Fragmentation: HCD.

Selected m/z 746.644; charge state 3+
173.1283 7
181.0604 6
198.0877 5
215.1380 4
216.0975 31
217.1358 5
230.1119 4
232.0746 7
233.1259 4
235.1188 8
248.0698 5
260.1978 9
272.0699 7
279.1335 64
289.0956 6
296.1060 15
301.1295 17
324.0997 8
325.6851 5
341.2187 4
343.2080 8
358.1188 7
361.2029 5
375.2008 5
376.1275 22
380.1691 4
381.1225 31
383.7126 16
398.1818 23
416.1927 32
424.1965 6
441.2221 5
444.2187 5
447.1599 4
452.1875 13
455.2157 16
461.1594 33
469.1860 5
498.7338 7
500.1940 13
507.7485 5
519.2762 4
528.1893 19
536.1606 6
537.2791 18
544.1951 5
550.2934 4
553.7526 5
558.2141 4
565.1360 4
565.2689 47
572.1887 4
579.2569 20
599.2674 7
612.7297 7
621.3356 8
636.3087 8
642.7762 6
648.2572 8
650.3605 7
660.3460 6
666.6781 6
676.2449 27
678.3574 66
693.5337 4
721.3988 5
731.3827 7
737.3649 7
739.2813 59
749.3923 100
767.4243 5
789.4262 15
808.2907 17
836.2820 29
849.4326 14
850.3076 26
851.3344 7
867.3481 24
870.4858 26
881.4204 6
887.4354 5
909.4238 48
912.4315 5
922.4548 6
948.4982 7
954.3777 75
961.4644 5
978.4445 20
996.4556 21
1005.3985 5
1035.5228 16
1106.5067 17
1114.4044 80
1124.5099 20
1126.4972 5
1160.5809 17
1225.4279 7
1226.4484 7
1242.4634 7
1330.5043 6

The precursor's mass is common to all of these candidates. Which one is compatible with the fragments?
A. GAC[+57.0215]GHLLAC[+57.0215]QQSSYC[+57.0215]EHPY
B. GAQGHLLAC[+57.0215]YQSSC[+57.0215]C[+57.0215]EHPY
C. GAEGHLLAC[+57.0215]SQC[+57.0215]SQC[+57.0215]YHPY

It's C: GAEGHLLAC[+57.0215]SQC[+57.0215]SQC[+57.0215]YHPY. b and y ions with a match: 3 for A, 3 for B and 19 for C.

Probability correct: 99%
Ion assignments: 198.0877 int. SQ-H2O; 216.0975 int. SQ; 230.1119 a3; 232.0746 int. AC[+57.0215]; 235.1188 int. HP; 248.0698 int. C[+57.0215]S; 279.1335 y2; 289.0956 int. QC[+57.0215]; 296.1060 int. C[+57.0215]Y-CO; 301.1295 int. YH; 324.0997 int. C[+57.0215]Y; 358.1188 int. C[+57.0215]SQ-H2O; 375.2008 b8 2+; 376.1275 int. C[+57.0215]SQ; 398.1818 y3-H2O; 416.1927 y3; 424.1965 a5; 452.1875 b5; 455.2157 b9 2+; 461.1594 int. C[+57.0215]YH; 498.7338 b10 2+; 536.1606 int. C[+57.0215]SQC[+57.0215]; 537.2791 a6; 553.7526 b11-H2O 2+; 558.2141 int. C[+57.0215]YHP; 565.2689 b6; 579.2569 y4; 612.7297 y9-H2O 2+; 642.7762 b12 2+; 650.3605 a7; 660.3460 b7-H2O; 678.3574 b7; 721.3988 a8; 731.3827 b8-H2O; 739.2813 y5; 749.3923 b8; 867.3481 y6; 909.4238 b9; 954.3777 y7; 978.4445 b10-H2O; 996.4556 b10; 1106.5067 b11-H2O; 1114.4044 y8; 1124.5099 b11; 1225.4279 y9-NH3; 1242.4634 y9